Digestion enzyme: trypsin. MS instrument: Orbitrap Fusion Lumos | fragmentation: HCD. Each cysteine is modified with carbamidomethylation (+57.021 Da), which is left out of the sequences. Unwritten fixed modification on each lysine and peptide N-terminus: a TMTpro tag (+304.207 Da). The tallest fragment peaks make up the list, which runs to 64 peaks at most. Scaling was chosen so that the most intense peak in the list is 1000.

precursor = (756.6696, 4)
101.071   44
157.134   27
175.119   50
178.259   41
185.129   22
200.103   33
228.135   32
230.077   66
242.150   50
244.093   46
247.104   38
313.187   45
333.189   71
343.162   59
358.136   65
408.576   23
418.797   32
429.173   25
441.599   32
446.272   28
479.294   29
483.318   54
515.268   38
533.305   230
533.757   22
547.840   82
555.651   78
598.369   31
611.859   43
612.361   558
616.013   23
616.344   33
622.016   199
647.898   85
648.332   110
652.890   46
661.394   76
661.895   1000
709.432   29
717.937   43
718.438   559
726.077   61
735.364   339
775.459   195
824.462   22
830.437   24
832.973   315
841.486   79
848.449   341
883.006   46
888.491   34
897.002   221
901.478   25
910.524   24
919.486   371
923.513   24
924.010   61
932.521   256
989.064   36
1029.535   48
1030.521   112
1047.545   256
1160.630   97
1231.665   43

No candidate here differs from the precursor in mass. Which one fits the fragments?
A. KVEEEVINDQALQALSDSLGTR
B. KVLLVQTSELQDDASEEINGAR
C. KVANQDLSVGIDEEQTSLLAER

Pick A, KVEEEVINDQALQALSDSLGTR.

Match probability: 99%
Peaks accounted for: Imm-Q at 101.071; int(AL-CO) at 157.134; y1 at 175.119; int(AL) at 185.129; int(QA) at 200.103; int(IN) at 228.135; int(ND) at 230.077; int(LQ) at 242.150; int(DQ) at 244.093; int(QAL) at 313.187; y3 at 333.189; int(IND) at 343.162; int(NDQ) at 358.136; b2²⁺ at 418.797; int(NDQA) at 429.173; y4 at 446.272; b3²⁺ at 483.318; y10-H2O²⁺ at 515.268; y5 at 533.305; b4²⁺ at 547.840; b5²⁺ at 612.361; y6 at 648.332; b6-H2O²⁺ at 652.890; b6²⁺ at 661.895; b7-H2O²⁺ at 709.432; b7²⁺ at 718.438; y7 at 735.364; b8²⁺ at 775.459; b9-NH3²⁺ at 824.462; y8-H2O at 830.437; b9²⁺ at 832.973; y8 at 848.449; b10-NH3²⁺ at 888.491; b10²⁺ at 897.002; y9-H2O at 901.478; y9 at 919.486; b11-H2O²⁺ at 923.513; b11-NH3²⁺ at 924.010; b11²⁺ at 932.521; b12²⁺ at 989.064; y10-H2O at 1029.535; y10-NH3 at 1030.521; y10 at 1047.545; y11 at 1160.630; y12 at 1231.665